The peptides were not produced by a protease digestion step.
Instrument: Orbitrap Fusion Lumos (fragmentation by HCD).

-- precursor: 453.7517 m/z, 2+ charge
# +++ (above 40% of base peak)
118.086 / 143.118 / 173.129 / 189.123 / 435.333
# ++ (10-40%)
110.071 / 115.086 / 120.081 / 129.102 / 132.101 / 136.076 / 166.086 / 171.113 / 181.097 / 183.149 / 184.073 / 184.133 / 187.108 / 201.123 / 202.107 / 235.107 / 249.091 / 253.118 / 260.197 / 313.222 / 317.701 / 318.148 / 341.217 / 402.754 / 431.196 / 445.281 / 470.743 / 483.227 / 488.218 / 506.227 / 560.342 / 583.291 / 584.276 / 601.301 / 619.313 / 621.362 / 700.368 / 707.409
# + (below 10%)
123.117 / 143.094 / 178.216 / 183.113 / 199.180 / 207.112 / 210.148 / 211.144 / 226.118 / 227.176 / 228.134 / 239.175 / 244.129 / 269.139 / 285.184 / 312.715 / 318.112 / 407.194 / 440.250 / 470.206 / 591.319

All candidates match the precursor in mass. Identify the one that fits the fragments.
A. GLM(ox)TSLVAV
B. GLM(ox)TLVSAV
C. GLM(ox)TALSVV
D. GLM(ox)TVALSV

Option A. The b and y ion matches total 6 for A, 4 for B, 3 for C and 3 for D.

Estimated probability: 98%
Ion assignments:
118.086,y1
143.118,a2
171.113,b2
189.123,y2
318.148,b3
488.218,b5-H2O
506.227,b5
591.319,a6
601.301,b6-H2O
619.313,b6
700.368,b7-H2O